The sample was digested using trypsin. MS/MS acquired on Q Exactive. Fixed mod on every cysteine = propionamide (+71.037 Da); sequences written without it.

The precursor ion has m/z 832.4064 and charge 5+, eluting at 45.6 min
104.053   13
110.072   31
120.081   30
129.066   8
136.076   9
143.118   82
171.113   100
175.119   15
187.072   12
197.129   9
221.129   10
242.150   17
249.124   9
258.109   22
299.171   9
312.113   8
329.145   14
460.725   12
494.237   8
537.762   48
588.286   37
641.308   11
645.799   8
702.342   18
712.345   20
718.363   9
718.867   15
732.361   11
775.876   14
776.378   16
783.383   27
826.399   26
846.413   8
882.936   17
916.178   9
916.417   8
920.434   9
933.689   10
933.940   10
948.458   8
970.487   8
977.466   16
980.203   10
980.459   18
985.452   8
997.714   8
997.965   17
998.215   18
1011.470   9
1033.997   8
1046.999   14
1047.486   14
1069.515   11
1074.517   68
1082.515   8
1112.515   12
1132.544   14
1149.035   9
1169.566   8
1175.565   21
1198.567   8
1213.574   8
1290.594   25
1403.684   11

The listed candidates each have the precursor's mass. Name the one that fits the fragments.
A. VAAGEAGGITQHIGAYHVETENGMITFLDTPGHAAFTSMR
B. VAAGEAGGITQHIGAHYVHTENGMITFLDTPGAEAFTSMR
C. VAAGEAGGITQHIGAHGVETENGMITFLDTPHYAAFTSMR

VAAGEAGGITQHIGAYHVETENGMITFLDTPGHAAFTSMR (A).

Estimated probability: 0.99
Annotated peaks: 104.053 imm M, 110.072 imm H, 120.081 imm F, 129.066 internal AG, 136.076 imm Y, 143.118 a2+, 171.113 b2+, 175.119 y1+, 187.072 internal GE, 221.129 internal TF-CO, 242.150 b3+, 249.124 internal TF, 258.109 internal AGE, 299.171 b4+, 329.145 internal AAGE, 460.725 y8++, 494.237 y4+, 537.762 y10++, 588.286 y11++, 641.308 y5+, 645.799 y12++, 702.342 y13++, 712.345 y6+, 775.876 y14++, 776.378 y14++ 13C, 783.383 y7+, 826.399 y15++, 882.936 y16++, 920.434 y8+, 948.458 y17++, 977.466 y9+, 1033.997 y19++, 1074.517 y10+, 1149.035 y21++, 1175.565 y11+, 1290.594 y12+, 1403.684 y13+